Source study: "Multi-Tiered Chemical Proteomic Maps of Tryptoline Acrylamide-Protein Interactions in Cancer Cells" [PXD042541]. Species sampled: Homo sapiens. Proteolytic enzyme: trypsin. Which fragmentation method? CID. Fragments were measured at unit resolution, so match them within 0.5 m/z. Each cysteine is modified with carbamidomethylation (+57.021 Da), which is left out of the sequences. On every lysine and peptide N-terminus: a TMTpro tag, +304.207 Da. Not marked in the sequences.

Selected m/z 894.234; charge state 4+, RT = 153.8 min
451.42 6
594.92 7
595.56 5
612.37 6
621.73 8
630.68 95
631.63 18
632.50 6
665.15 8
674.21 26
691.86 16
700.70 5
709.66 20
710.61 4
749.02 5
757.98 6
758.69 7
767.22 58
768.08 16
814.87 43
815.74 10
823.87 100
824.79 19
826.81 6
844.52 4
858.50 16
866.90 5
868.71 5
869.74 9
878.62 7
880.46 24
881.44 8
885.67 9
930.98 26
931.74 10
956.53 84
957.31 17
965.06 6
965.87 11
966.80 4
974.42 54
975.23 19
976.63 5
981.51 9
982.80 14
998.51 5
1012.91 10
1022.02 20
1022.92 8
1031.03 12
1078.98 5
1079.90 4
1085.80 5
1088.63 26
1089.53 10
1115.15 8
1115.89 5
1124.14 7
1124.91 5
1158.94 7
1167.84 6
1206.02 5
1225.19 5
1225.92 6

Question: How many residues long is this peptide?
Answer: It has 29 residues.

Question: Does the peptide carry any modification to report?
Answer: No reportable modification.

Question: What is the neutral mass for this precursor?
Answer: Applying (m/z − 1.00728) × 4 yields 3572.907 Da.

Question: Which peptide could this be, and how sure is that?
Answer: LLVPVNDADSADISTLLDASATLEEGHAK 0.99

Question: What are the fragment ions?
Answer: 451.42 is y1+; 594.92 is y8++; 674.21 is y10++; 767.22 is y12++; 823.87 is y13++; 880.46 is y14++; 930.98 is y15++; 1031.03 is y17++; 630.68 is b3+ or y9++; 709.66 is y11++ or b4-H2O+; 974.42 is y6+ or y16++

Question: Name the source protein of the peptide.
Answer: Tumor necrosis factor receptor superfamily member 10D (TNFRSF10D, Q9UBN6), residues 331 to 359.

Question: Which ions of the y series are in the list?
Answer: y1, y8, y10, y12, y13, y14, y15 and y17.

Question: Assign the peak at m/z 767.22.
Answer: The peak at m/z 767.22 is assigned to y12++, which represents the last 12 residues (DASATLEEGHAK), charge 2+.

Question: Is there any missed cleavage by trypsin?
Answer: No.